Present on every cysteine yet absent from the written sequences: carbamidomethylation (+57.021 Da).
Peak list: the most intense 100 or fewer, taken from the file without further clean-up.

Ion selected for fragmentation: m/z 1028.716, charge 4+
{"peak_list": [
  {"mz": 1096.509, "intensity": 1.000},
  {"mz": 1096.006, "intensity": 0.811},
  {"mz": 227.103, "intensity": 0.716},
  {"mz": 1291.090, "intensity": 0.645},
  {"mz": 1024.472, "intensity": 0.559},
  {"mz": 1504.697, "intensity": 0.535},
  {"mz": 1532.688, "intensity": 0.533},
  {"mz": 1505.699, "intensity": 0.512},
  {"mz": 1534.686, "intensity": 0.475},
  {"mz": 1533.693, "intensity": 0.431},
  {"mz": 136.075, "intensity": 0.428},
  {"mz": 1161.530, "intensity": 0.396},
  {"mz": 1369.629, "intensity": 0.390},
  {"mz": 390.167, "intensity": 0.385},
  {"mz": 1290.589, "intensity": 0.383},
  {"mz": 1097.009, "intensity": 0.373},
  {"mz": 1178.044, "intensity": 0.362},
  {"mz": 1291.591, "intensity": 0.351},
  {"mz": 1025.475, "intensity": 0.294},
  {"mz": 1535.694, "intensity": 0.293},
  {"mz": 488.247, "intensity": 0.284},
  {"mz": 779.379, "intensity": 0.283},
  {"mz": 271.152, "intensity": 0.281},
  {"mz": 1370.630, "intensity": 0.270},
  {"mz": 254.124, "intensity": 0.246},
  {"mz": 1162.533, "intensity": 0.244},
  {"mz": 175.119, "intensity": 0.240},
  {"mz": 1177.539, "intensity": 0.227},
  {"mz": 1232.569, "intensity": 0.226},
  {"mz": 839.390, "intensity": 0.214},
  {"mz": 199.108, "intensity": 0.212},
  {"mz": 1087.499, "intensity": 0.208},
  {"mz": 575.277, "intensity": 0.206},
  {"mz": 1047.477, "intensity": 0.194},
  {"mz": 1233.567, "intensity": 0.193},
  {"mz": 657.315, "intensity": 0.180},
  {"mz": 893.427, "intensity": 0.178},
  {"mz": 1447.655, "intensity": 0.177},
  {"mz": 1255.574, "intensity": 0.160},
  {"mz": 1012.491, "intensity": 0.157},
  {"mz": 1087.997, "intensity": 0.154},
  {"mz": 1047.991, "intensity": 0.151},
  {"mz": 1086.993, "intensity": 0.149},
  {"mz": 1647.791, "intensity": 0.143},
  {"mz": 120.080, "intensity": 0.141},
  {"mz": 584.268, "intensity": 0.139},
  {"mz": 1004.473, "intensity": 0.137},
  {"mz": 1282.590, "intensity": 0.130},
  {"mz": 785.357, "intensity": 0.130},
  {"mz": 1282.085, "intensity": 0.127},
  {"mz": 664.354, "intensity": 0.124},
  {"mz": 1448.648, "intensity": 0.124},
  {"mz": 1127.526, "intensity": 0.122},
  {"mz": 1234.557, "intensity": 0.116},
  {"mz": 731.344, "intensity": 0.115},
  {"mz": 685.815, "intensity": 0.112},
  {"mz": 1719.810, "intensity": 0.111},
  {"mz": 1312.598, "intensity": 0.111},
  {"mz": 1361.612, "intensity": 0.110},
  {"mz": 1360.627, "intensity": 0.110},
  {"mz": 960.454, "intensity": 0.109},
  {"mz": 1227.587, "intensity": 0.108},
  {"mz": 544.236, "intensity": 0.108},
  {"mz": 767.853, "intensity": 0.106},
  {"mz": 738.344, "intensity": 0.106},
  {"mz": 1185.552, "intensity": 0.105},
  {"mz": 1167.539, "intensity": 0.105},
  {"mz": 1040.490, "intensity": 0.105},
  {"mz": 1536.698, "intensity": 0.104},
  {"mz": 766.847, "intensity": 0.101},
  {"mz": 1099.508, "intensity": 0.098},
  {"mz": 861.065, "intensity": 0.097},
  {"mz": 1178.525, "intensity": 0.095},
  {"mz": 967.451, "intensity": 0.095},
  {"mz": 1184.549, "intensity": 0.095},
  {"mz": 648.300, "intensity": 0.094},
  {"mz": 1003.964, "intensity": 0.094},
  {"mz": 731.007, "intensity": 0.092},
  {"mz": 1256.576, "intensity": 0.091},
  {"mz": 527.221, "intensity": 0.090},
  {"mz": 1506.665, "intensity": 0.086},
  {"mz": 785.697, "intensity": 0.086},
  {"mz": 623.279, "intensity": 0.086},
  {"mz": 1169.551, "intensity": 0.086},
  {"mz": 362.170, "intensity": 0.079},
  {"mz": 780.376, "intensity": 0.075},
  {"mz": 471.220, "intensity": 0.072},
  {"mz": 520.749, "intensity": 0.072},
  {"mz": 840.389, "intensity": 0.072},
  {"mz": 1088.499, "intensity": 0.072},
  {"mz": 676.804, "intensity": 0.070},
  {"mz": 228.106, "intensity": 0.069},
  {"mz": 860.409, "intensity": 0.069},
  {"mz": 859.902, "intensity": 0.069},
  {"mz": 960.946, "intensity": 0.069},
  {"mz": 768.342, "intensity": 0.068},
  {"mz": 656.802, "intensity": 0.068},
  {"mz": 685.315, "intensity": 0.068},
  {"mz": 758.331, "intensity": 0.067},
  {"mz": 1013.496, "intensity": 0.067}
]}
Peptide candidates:
1. NRPPAQDNFSGAGGYPEYPSSSNALSSQAHGQTYSPTDR (secure)
Mods: none; Calculated mass: 4110.8328 Da; Explained intensity: 92%; Cleavages seen: 30 of 38; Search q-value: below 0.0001; Protein match: RNA helicase (DDX3X, A0A125YSI7); Residues: 38-76; Precursor neutral mass: 4110.835 Da; Order not shown by the fragments: N1-R2, P3-Q6, P16-E17, S22-N23, P36-D38
Peak annotations:
* 120.080 = immonium F
* 136.075 = immonium Y
* 175.119 = y1
* 199.108 = int PT
* 227.103 = int PE
* 228.106 = int PE iso1
* 254.124 = b2-NH3
* 271.152 = b2
* 390.167 = int YPE
* 471.220 = y4-NH3
* 488.247 = y4
* 520.749 = b9(2+)
* 544.236 = int PSSSNA
* 575.277 = y5
* 584.268 = b11-NH3(2+)
* 623.279 = int PPAQDN
* 648.300 = b13-NH3(2+)
* 656.802 = b13(2+)
* 664.354 = b6
* 676.804 = b14-NH3(2+)
* 685.315 = b14(2+)
* 685.815 = b14(2+) iso1
* 731.007 = y21(3+)
* 731.344 = y21(3+) iso1
* 738.344 = y6
* 758.331 = b15-NH3(2+)
* 766.847 = b15(2+)
* 767.853 = y14(2+)
* 779.379 = b7
* 780.376 = b7 iso1
* 785.357 = y22(3+)
* 785.697 = y22(3+) iso1
* 839.390 = y7
* 840.389 = y7 iso1
* 859.902 = y16(2+)
* 860.409 = y16(2+) iso1
* 893.427 = b8
* 960.454 = y18(2+)
* 967.451 = y8
* 1003.964 = y19(2+)
* 1004.473 = y19(2+) iso1
* 1012.491 = a9
* 1013.496 = a9 iso1
* 1024.472 = y9
* 1025.475 = y9 iso1
* 1040.490 = b9
* 1047.477 = y20(2+)
* 1086.993 = y21-H2O(2+)
* 1087.499 = y21-H2O(2+) iso1
* 1087.997 = y21-H2O(2+) iso2
* 1088.499 = y21-H2O(2+) iso3
* 1096.006 = y21(2+)
* 1096.509 = y21(2+) iso1
* 1097.009 = y21(2+) iso2
* 1127.526 = b10
* 1161.530 = y10
* 1162.533 = y10 iso1
* 1177.539 = y22(2+)
* 1178.044 = y22(2+) iso1
* 1184.549 = b11
* 1185.552 = b11 iso1
* 1227.587 = a12
* 1232.569 = y11
* 1233.567 = y11 iso1
* 1255.574 = b12
* 1256.576 = b12 iso1
* 1282.085 = y24-NH3(2+)
* 1282.590 = y24-NH3(2+) iso1
* 1290.589 = y24(2+)
* 1291.090 = y24(2+) iso1
* 1291.591 = y24(2+) iso2
* 1312.598 = b13
* 1360.627 = y12
* 1369.629 = b14
* 1370.630 = b14 iso1
* 1447.655 = y13
* 1448.648 = y13 iso1
* 1504.697 = a15
* 1505.699 = a15 iso1
* 1532.688 = b15
* 1533.693 = b15 iso1
* 1534.686 = y14
* 1535.694 = y14 iso1
* 1536.698 = y14 iso2
* 1647.791 = y15

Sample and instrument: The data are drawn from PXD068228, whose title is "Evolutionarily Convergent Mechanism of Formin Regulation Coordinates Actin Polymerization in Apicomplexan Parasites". Sample: Toxoplasma gondii ME49. The sample: strain: ME49; extract: in-gel tryptic digest. Proteins were digested with trypsin. Spectrometer: Orbitrap Eclipse.